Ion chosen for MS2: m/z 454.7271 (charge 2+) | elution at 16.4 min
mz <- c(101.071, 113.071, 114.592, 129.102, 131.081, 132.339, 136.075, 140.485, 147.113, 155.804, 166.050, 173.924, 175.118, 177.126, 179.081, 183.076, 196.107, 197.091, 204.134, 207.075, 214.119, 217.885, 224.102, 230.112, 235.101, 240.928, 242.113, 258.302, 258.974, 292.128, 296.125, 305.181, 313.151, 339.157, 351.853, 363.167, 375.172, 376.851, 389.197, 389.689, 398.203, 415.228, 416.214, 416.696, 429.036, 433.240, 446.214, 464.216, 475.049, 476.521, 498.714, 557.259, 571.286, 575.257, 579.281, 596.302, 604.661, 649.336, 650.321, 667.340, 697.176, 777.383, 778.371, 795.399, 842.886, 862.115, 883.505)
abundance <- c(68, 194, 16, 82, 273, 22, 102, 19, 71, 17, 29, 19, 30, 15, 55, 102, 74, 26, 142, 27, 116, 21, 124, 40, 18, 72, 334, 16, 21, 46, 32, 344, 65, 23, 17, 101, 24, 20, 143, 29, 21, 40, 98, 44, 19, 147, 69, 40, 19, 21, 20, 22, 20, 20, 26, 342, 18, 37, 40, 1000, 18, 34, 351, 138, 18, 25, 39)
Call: (ac)-AQAYQTGK
Match confidence: 0.99
Modified residues: acetylation on the N-terminus | Chemical formula: C39H61N11O14 | Precursor error: -0.3 ppm | Matched intensity: 74% | Observed mass: 907.440 Da | Order taken from the database: none
Fragment matches: Imm-Q (101.071); y(1)-H2O (129.102); Imm-Y (136.075); y(1) (147.113); y(2) (204.134); a(2) (214.119); b(2)-H2O (224.102); internal-QT (230.112); b(2) (242.113); internal-YQ (292.128); b(3)-NH3 (296.125); y(3) (305.181); b(3) (313.151); internal-QAY (363.167); y(7)-H2O^2+ (389.197); y(7)-NH3^2+ (389.689); y(7)^2+ (398.203); y(4)-H2O (415.228); y(4)-NH3 (416.214); y(4) (433.240); p-NH3^2+ (446.214); internal-AYQT (464.216); y(5)-NH3 (579.281); y(5) (596.302); y(6)-H2O (649.336); y(6) (667.340); y(7)-H2O (777.383); y(7)-NH3 (778.371); y(7) (795.399)

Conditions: The biological material was derived from Homo sapiens. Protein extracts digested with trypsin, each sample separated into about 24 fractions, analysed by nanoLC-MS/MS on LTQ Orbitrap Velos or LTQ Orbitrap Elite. Proteins were proteolysed with trypsin. Ions fragmented via HCD.